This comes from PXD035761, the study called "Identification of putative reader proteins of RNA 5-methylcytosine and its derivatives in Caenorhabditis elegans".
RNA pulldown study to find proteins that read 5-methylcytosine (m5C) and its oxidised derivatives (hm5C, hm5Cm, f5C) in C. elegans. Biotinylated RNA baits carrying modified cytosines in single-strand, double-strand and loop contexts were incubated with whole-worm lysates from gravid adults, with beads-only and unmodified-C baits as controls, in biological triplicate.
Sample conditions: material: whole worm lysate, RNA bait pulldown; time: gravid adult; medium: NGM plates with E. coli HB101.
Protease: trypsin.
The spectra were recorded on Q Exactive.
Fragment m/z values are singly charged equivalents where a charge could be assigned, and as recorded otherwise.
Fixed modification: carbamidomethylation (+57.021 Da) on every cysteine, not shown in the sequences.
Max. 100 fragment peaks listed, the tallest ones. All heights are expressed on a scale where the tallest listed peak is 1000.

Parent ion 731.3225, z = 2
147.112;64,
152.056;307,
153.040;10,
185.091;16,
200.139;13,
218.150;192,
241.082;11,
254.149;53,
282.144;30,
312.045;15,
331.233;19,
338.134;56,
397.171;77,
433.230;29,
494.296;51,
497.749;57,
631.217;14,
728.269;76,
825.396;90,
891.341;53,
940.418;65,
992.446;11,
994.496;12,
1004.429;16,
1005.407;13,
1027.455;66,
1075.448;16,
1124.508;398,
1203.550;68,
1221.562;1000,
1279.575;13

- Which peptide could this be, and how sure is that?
  (pyro)-QEPPSDSEDYIAK
Posterior probability: 99%

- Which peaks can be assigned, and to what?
  147.112 y1
218.150 y2
331.233 y3
494.296 y4
825.396 y7
940.418 y8
1027.455 y9
1124.508 y10
1221.562 y11
241.082 b2
338.134 b3
200.139 y2-H2O
1203.550 y11-H2O
185.091 internal PS
282.144 internal PPS
397.171 internal PPSD
631.217 internal PSDSED

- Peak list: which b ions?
  b2 and b3.